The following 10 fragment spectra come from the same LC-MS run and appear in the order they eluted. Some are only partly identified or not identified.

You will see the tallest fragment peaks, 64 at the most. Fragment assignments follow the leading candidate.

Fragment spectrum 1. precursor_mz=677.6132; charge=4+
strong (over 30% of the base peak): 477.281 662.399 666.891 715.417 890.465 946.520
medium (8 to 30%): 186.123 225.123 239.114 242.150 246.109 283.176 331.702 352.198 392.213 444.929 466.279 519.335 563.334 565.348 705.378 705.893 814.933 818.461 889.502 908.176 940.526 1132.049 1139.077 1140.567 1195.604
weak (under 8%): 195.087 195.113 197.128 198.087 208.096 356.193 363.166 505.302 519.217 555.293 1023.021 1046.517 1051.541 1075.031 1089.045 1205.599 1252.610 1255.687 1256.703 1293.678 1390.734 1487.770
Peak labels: {"y3++": 186.12, "y5": 565.35, "y5++": 283.18, "y6": 662.40, "y6++": 331.70, "b16++": 890.47, "b18++": 1023.02}
Call: RTYPEERMPLPAPALGHQPPPVPR picked at isotope +1 [very weak, 30%]
Neutral mass: 2706.424 Da (M+1 peak)

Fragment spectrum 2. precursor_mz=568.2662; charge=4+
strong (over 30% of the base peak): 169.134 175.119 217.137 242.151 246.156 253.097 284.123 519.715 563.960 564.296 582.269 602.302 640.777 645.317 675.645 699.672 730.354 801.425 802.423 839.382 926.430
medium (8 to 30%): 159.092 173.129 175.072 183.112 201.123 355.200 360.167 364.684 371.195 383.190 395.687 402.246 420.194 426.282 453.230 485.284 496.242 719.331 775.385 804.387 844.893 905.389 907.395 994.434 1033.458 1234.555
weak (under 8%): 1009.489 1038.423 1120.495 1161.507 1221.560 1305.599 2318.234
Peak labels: {"y1": 175.12, "y3": 453.23, "y4": 582.27, "y5": 719.33, "y5++": 360.17, "y6++": 395.69, "y7": 905.39, "y8": 1033.46, "y9": 1161.51, "b6-H2O++": 371.20, "a2": 217.14}
Call: IMPNFRGYQQQDAHEFMR picked at isotope +2 [moderate, 80%] or IMPN(+0.98)FRGYQQQDAHEFMR picked at isotope +1 [very weak, 5%]
Taxon: Mus musculus
Neutral mass: 2269.036 Da (M+2 peak)

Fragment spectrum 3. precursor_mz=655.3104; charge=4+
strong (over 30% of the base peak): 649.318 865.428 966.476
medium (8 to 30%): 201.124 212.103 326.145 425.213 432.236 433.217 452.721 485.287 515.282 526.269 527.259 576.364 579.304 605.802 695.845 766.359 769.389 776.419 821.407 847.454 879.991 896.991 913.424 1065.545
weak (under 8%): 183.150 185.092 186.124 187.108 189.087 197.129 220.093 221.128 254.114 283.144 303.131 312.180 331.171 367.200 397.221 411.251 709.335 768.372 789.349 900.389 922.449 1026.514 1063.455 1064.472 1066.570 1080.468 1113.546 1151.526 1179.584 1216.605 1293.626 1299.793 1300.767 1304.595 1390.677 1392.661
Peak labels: {"y2": 312.18, "y3": 411.25, "y4": 526.27, "y6": 768.37, "y7": 865.43, "y7++": 433.22, "y8": 966.48, "y9": 1065.55, "y10": 1179.58, "y11": 1293.63, "y12": 1390.68, "y12++": 695.85, "y13++": 769.39, "b2": 189.09, "b3": 303.13, "b7": 789.35, "b9": 1080.47, "b8-NH3": 900.39, "b9-NH3": 1063.46, "internal-PNN": 326.15, "internal-PNNV": 425.21}
Call: TSNLQNMQYFPNNVTPNQDVHR picked at isotope +1 [very strong, 98%]
Mods: none
Bond coverage: 14 of 21
Taxon: Mus musculus
Neutral mass: 2617.212 Da (M+1 peak)
Order not fixed by the main ion series: T1-S2, L4-M7, Q8-Y9, N17-Q18, H21-R22

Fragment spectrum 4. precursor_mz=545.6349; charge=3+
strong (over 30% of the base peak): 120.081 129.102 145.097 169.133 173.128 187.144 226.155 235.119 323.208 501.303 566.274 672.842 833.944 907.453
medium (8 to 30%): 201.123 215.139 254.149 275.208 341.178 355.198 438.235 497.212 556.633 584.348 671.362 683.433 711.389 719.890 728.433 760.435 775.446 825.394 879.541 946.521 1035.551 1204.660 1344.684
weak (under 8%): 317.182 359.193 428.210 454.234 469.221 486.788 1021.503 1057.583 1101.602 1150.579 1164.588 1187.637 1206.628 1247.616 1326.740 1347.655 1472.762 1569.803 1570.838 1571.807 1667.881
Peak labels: {"y2": 275.21, "y4": 501.30, "y6": 728.43, "y9": 1057.58, "y10": 1204.66, "y11++": 671.36, "y12++": 719.89, "b8": 907.45, "b8++": 454.23, "b9": 1021.50, "y1-H2O": 129.10, "y10-NH3": 1187.64, "y12-NH3++": 711.39, "a2": 169.13, "internal-PEK": 355.20, "internal-PHFD": 497.21, "immonium F": 120.08}
Call: PVPHFDTINLPEKK [very strong, 99%]
Mods: none
Bond coverage: 8 of 13
Taxon: Mus musculus
Neutral mass: 1633.883 Da
Order not fixed by the main ion series: P1-V2, D6-I8, P11-E12

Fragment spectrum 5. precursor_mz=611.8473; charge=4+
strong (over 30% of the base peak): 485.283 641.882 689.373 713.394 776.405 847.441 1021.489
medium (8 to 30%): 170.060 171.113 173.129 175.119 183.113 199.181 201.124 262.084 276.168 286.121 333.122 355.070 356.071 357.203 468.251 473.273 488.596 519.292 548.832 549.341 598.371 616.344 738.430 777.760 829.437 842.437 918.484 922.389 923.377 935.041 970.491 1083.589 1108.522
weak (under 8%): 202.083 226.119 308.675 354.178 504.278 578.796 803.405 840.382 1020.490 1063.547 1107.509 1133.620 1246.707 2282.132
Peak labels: {"y1": 175.12, "y5": 519.29, "y6": 616.34, "y6++": 308.68, "y7": 713.39, "y7++": 357.20, "y8": 842.44, "y9": 970.49, "y10": 1083.59, "b2": 171.11, "b4-H2O": 354.18, "b5-NH3": 468.25}
Call: LGNSLLLKYTEKLQEPPASSVR picked at isotope +1 [strong, 90%]
Mods: none
Bond coverage: 8 of 21
Taxon: Mus musculus
Neutral mass: 2443.360 Da (M+1 peak)
Order not fixed by the main ion series: L1-G2, N3-K12, A18-V21

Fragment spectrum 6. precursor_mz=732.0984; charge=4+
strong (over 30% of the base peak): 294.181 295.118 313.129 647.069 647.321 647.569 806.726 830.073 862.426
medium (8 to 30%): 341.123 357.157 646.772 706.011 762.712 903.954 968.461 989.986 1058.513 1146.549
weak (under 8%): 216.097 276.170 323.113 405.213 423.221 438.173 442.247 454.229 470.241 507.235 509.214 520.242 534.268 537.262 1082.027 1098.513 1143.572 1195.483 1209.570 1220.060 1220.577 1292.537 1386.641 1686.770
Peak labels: {"y2": 294.18, "y3": 423.22, "y4": 537.26, "y14++": 903.95, "y16++": 989.99, "y17++": 1058.51, "y17+++": 706.01, "y19++": 1143.57, "y19+++": 762.71, "y21+++": 830.07, "y22+++": 862.43, "y22++++": 647.07, "b3": 341.12, "b4": 438.17, "b5": 509.21, "y2-H2O": 276.17, "y3-H2O": 405.21, "y4-NH3": 520.24, "b3-H2O": 323.11, "a3": 313.13, "internal-SQ": 216.10, "internal-PAMG": 357.16, "internal-PAMGI": 470.24, "y22++++ isotope": 647.32, "y22++++ 2nd isotope": 647.57}
Call: D(-18.01)GWPAMGIHGDKSQQERDWVLNEFK [weak, 40%]
Neutral mass: 2924.364 Da

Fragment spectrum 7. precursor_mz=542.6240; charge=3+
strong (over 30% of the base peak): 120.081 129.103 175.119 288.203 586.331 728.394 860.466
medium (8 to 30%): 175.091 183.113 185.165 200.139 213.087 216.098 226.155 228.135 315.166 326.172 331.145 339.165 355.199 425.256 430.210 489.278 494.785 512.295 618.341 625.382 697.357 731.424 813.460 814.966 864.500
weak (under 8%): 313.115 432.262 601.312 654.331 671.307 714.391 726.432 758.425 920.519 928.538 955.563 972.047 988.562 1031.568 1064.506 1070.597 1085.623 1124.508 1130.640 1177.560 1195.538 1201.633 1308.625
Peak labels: {"y1": 175.12, "y2": 288.20, "y6": 728.39, "y8": 955.56, "y10": 1201.63, "y10++": 601.31, "b2": 213.09, "b3": 326.17, "b6": 671.31}
Call: PDLVMDVKPDLDLR [very strong, 99%]
Mods: none
Bond coverage: 7 of 13
Taxon: Mus musculus
Neutral mass: 1624.850 Da
Order not fixed by the main ion series: P1-D2, M5-D6, V7-K8, P9-D12

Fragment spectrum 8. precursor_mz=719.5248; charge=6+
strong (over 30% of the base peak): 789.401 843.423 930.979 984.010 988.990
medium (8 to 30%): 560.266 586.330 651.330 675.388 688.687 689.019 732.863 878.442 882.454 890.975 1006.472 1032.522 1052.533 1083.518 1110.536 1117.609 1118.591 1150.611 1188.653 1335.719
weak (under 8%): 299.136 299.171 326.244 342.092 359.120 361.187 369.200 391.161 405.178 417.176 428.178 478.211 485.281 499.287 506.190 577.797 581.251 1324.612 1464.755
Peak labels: {"y3": 369.20, "y9++": 577.80, "y10++": 651.33, "y11++": 732.86, "y12++": 789.40, "y14++": 882.45, "y15++": 930.98, "b3": 326.24, "b15++": 843.42, "internal-DQD": 359.12, "internal-FDQ": 391.16, "internal-QDPS": 428.18, "internal-FDQD": 506.19}
Call: VLIVDWDVHHGQGTQFIFDQDPSVLYFSIHRYEHGR picked at isotope +1 [strong, 85%]
Mods: none
Bond coverage: 9 of 35
Taxon: Mus musculus
Neutral mass: 4311.105 Da (M+1 peak)
Order not fixed by the main ion series: V1-I3, V4-Q15, F16-D21, S23-V24, S28-E33, H34-R36

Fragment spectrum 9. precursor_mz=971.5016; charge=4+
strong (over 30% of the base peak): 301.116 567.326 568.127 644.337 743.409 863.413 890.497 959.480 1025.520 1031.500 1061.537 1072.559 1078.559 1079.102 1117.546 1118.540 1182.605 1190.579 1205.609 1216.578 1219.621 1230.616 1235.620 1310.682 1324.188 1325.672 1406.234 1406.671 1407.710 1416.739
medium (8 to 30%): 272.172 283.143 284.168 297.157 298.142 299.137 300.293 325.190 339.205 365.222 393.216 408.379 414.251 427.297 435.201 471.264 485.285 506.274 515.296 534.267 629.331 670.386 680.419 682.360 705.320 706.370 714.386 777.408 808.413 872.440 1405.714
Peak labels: {"y4": 414.25, "y5": 515.30, "y6": 644.34, "y7": 743.41, "y8": 872.44, "y9": 959.48, "y10": 1072.56, "y11": 1235.62, "b23++": 1324.19, "b24++": 1405.71}
Call: LLTTPYERQEGWQLAASRFQGTLYLSEVETPAAR picked at isotope +1 [weak, 60%]
Neutral mass: 3881.977 Da (M+1 peak)

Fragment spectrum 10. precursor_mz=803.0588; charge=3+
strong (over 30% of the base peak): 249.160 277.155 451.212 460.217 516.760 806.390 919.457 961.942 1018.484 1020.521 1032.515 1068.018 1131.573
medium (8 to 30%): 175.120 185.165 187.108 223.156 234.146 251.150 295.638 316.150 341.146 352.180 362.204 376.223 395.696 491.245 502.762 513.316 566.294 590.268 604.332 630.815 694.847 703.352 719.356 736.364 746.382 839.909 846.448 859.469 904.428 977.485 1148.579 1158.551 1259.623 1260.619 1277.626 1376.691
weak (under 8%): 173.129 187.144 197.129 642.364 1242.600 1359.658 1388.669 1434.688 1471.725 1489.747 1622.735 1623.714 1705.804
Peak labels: none
Call: not identified
Neutral mass: 2406.155 Da

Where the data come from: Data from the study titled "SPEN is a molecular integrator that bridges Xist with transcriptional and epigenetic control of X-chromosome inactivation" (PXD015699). Biological source: Mus musculus. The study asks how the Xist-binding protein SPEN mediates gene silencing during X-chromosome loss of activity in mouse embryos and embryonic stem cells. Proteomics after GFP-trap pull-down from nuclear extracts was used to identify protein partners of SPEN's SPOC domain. The sample: material: nuclear extract; extract: GFP-trap immunoprecipitate. Peptides were generated by digestion with trypsin. Recorded with HCD fragmentation (instrument: Q Exactive HF-X).